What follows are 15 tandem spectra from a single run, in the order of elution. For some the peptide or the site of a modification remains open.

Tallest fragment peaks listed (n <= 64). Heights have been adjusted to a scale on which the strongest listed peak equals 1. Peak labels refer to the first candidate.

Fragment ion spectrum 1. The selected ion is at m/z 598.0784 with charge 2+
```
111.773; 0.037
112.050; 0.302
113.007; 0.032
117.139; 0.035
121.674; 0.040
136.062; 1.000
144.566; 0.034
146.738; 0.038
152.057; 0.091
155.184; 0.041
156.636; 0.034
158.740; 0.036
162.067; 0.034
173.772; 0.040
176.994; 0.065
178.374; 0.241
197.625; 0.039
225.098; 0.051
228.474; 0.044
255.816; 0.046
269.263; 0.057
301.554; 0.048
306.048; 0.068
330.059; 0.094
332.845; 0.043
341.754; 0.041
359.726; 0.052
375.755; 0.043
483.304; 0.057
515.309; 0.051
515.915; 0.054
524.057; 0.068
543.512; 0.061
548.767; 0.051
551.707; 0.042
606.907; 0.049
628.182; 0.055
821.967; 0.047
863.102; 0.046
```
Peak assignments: no ion series assigned
First choice: not identified

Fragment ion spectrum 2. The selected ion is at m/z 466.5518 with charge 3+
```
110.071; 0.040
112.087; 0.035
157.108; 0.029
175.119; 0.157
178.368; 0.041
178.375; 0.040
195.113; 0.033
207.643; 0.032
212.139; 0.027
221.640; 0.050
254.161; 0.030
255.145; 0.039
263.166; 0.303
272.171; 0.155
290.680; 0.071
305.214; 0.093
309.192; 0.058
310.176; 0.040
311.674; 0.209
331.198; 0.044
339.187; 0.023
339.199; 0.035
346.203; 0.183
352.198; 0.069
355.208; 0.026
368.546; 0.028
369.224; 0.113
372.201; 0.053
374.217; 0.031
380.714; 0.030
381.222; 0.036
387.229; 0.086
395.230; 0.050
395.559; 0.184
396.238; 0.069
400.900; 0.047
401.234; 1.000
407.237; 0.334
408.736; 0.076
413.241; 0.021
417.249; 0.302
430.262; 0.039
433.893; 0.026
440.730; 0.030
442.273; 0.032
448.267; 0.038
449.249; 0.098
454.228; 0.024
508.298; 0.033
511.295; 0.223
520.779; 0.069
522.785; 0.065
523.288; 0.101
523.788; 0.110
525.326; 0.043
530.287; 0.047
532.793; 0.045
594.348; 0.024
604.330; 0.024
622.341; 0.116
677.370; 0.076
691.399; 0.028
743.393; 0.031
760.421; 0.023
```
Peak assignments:
175.119: y1
272.171: y2
525.326: y4
263.166: y4^2+
442.273: b1
221.640: b1^2+
157.108: y1-18
254.161: y2-18
255.145: y2-17
508.298: y4-17
594.348: y5-98
691.399: y6-98
346.203: y6-98^2+
511.295: b2-98
433.893: prec-98^3+
110.071: Imm-H
112.087: Imm-R-17
305.214: intact tag
First choice: (+304.21)-HS(+79.97)PS(+79.97)PRPR, 90%

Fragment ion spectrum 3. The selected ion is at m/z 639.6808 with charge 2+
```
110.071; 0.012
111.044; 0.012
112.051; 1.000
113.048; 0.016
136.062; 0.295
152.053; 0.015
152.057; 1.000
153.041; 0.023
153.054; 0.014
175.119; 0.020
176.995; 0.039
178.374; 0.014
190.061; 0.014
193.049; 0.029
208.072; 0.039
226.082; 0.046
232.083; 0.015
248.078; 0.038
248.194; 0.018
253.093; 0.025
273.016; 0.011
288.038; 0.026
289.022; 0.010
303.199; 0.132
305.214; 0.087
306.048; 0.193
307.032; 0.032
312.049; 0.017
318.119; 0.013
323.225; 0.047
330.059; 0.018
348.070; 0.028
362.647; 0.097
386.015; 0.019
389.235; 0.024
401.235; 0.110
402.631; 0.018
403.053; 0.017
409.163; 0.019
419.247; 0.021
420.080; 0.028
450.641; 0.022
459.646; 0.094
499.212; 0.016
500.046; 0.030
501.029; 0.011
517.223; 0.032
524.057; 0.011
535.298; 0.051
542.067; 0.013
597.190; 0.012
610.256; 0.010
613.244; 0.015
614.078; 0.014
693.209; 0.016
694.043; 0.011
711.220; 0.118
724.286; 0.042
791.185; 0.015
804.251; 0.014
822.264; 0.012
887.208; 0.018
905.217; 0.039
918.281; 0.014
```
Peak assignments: no ion series assigned
First choice: no confident match

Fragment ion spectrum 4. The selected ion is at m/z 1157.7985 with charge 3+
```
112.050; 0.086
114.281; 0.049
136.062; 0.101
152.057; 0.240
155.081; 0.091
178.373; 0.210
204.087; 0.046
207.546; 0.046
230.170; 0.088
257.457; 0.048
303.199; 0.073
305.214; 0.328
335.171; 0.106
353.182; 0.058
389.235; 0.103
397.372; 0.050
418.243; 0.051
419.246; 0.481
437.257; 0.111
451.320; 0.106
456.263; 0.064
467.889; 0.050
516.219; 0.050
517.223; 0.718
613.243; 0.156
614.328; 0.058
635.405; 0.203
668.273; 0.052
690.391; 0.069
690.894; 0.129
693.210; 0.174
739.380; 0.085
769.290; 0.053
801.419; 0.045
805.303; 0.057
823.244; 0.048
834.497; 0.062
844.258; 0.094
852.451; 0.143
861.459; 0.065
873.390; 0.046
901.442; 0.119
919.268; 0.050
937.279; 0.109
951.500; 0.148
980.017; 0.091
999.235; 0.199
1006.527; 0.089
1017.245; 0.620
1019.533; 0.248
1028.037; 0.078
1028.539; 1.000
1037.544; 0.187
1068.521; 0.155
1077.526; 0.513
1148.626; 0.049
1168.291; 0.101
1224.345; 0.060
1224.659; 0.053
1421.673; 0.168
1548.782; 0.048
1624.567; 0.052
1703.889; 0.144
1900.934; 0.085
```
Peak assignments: no ion series assigned
First choice: no peptide assigned

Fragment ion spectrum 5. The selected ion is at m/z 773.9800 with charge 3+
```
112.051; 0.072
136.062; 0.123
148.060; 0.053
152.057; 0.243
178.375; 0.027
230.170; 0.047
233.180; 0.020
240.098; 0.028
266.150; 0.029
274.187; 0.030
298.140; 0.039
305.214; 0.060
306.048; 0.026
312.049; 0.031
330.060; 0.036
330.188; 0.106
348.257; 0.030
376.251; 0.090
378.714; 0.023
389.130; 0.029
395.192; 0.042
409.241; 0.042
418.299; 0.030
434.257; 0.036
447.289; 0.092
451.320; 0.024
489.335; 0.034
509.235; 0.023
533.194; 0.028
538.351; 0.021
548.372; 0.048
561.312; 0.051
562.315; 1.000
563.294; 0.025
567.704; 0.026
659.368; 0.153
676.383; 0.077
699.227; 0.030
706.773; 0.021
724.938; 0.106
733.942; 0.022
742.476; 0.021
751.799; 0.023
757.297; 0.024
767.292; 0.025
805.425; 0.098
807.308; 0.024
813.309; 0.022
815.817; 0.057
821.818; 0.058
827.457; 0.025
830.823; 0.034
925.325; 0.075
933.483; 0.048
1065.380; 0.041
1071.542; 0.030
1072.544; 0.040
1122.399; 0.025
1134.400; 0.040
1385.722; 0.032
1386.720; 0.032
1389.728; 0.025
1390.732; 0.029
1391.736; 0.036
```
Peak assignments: no ion series assigned
First choice: unidentified

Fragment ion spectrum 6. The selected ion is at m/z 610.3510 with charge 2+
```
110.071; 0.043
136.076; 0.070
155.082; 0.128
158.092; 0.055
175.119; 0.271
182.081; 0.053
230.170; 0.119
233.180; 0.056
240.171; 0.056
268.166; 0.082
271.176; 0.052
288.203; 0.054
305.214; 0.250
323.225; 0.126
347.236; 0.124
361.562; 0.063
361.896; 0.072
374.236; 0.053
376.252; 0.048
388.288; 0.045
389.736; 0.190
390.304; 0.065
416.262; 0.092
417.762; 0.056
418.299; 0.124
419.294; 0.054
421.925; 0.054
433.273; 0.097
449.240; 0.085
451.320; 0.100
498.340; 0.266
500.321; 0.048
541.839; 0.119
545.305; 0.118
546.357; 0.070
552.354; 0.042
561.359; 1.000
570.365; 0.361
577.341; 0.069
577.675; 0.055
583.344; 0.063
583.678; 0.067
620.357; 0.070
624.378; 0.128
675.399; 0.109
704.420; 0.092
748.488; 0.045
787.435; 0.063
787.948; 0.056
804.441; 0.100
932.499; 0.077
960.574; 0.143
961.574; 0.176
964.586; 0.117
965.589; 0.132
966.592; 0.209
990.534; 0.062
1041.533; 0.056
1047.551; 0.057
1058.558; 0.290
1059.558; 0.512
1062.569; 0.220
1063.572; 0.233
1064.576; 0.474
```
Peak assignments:
175.119: y1
288.203: y2
416.262: y3
545.305: y4
787.435: y6
433.273: b1
546.357: b2
675.399: b3
804.441: b4
932.499: b5
158.092: y1-17
271.176: y2-17
305.214: intact tag
First choice: (+304.21)-QLEEQLR, 80% or none of these, 20%

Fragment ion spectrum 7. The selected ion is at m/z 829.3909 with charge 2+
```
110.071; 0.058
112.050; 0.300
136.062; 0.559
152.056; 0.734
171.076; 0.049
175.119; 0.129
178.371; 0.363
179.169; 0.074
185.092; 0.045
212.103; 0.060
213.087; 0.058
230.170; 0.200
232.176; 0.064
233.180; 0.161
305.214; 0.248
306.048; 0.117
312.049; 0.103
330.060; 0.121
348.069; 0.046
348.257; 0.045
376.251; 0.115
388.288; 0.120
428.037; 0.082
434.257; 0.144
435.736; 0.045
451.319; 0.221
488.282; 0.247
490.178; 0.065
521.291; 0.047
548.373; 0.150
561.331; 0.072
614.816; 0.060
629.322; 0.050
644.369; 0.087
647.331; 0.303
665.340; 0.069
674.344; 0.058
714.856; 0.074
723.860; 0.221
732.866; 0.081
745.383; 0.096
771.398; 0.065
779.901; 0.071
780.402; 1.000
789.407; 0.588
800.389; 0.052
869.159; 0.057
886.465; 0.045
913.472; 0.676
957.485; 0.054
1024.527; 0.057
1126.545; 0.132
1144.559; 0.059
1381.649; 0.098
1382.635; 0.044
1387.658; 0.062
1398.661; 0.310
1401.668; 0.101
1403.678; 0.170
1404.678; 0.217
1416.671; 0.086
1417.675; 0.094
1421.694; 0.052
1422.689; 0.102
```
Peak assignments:
488.282: y4
674.344: y6
745.383: y7
913.472: y9
434.257: b1
521.291: b2
1126.545: y12-98
647.331: b4-98
886.465: b7-98
614.816: b10-98^2+
714.856: b12-98^2+
780.402: prec-98^2+
305.214: intact tag
First choice: (+304.21)-ESGS(+79.97)PAAADRAEL, 98%

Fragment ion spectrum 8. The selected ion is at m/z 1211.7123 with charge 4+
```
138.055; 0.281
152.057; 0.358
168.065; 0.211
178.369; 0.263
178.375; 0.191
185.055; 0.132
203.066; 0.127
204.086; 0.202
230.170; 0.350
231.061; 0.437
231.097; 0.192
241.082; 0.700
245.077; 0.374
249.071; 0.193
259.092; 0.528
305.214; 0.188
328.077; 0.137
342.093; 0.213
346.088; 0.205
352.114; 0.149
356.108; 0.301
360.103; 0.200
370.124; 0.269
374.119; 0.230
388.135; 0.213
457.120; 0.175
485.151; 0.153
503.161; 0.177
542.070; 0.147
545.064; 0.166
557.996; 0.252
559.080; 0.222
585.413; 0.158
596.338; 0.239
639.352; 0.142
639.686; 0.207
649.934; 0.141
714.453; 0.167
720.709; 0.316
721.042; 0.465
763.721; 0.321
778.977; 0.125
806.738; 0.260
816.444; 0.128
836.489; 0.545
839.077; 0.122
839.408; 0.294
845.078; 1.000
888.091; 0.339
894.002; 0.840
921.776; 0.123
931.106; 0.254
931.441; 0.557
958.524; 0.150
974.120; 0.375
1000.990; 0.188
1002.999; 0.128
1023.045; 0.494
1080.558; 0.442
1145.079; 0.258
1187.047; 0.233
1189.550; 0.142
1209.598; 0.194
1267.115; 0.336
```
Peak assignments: no ion series assigned
First choice: unidentified

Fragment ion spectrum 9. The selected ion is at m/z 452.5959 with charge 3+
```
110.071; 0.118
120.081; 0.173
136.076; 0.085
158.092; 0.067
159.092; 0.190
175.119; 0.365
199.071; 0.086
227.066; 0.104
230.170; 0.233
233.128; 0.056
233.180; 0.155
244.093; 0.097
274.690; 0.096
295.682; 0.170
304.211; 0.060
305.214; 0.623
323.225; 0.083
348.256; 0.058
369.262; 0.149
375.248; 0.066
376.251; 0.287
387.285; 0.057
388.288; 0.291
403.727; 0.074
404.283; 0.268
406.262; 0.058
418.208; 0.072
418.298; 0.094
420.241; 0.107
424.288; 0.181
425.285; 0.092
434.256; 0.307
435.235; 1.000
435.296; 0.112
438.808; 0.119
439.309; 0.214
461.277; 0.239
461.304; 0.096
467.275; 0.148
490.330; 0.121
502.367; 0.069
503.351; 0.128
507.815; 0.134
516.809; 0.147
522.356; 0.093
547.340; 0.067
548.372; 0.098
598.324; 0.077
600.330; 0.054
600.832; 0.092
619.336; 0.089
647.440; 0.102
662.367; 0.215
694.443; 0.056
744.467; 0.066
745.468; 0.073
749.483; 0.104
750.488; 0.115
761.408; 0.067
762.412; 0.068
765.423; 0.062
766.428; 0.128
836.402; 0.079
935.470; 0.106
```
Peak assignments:
175.119: y1
435.235: y3
404.283: b1
503.351: b2
461.277: b5^2+
158.092: y1-17
418.208: y3-17
836.402: y6-17
935.470: y7-17
120.081: Imm-F
136.076: Imm-Y
305.214: intact tag
First choice: (+304.21)-VVFRDPYR, 55% or none of these, 45%

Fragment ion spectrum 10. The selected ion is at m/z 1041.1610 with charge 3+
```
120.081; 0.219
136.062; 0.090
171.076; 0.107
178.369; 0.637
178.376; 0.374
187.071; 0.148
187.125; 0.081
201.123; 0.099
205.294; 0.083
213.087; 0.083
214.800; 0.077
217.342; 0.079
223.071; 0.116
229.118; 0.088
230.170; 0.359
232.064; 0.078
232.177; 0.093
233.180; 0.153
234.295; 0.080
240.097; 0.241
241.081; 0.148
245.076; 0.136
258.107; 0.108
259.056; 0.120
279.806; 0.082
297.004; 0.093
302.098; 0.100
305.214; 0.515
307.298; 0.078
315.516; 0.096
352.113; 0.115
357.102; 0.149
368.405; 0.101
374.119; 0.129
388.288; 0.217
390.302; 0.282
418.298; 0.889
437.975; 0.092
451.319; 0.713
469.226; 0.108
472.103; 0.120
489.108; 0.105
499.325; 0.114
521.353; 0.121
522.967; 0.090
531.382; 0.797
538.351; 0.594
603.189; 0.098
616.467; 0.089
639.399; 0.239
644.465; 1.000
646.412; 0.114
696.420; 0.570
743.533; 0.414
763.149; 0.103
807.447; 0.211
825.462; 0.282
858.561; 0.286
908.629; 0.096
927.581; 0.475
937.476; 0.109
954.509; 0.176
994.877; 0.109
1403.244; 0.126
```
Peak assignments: no ion series assigned
First choice: none found

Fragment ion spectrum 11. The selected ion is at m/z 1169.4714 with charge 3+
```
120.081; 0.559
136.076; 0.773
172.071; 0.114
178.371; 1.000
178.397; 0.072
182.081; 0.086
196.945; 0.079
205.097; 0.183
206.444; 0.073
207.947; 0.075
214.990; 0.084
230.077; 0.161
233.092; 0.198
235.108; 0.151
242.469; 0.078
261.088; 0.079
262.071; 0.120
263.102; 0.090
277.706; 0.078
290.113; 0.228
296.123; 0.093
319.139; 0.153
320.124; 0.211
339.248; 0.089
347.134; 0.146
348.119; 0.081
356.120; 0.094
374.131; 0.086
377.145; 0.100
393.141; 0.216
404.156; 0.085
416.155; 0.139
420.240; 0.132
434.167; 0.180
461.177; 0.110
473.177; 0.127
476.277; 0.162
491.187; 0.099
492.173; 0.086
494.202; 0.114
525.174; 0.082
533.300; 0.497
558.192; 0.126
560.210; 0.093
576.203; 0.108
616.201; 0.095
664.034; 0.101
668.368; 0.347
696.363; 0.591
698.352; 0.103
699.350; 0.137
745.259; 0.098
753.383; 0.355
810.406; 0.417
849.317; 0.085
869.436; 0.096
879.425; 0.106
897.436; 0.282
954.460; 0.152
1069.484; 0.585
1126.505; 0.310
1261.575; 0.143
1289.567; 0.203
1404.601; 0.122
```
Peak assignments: no ion series assigned
First choice: no reliable match

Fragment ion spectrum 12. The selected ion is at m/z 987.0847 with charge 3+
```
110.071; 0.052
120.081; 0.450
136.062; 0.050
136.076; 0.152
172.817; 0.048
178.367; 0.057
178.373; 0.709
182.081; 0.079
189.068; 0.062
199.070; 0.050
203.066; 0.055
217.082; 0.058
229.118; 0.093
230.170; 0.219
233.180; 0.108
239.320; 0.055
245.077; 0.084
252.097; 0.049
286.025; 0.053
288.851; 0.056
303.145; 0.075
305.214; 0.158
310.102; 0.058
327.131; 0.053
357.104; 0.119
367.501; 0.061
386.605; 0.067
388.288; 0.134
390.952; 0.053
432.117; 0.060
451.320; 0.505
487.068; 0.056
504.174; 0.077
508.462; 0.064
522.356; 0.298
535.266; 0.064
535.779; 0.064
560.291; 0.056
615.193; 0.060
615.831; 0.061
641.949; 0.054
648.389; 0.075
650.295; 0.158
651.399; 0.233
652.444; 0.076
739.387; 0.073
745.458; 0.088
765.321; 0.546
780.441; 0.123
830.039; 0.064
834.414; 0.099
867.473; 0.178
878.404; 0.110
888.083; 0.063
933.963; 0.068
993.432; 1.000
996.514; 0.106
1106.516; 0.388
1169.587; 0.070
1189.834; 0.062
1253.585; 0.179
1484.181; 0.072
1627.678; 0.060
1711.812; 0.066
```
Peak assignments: no ion series assigned
First choice: unassigned

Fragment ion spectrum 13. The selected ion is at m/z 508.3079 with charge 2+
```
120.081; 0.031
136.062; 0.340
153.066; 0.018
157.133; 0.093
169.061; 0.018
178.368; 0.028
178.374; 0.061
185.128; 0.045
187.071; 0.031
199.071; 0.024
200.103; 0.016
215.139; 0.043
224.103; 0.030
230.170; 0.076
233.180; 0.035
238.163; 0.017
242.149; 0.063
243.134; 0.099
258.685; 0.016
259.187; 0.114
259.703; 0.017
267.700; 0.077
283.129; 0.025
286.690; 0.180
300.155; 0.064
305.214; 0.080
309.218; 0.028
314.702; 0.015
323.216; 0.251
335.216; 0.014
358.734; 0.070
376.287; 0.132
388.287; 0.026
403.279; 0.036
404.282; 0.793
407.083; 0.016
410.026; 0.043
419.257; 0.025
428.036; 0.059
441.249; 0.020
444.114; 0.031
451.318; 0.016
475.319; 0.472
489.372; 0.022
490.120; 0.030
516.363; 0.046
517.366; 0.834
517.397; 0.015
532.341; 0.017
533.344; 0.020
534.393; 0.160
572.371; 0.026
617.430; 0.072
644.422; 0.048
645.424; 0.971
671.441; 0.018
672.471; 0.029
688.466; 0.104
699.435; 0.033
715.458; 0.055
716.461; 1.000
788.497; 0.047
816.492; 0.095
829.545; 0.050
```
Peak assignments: no ion series assigned
First choice: unidentified

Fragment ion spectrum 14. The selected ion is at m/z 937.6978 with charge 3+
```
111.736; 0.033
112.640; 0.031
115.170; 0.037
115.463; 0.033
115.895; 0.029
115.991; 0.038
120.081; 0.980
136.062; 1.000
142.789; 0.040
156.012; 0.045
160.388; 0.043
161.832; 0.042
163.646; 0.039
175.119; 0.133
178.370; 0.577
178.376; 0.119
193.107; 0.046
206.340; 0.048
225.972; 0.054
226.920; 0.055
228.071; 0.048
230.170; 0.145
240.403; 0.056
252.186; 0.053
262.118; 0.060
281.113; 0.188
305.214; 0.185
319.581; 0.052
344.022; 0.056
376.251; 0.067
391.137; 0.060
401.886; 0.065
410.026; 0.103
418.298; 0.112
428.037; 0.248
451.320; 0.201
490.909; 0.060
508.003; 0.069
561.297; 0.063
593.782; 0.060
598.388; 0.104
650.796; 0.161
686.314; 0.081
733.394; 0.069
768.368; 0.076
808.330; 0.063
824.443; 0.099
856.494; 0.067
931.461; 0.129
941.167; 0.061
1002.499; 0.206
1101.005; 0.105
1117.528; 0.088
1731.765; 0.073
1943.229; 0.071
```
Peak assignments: no ion series assigned
First choice: none found

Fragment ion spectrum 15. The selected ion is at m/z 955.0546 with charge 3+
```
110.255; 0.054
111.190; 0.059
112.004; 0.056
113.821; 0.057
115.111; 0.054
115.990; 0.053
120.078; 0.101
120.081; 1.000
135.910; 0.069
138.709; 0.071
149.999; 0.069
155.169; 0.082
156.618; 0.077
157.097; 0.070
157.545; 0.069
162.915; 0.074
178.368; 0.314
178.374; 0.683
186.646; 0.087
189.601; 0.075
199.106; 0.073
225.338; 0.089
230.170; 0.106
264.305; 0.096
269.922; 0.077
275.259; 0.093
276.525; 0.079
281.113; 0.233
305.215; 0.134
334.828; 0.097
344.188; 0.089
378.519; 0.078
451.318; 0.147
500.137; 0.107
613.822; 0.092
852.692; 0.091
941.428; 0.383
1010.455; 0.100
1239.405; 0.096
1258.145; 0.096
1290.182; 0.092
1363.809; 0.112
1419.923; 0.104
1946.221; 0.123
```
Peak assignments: no ion series assigned
First choice: unassigned

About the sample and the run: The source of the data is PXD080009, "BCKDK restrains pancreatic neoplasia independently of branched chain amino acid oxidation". Organism: Mus musculus. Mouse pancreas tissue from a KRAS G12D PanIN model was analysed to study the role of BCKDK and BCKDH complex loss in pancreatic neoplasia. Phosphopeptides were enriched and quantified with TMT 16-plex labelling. Recorded for this sample: material: pancreas tissue; extract: phosphopeptide enrichment (Fe-NTA). The proteins were cleaved with trypsin. Measured on Orbitrap Fusion Lumos (HCD).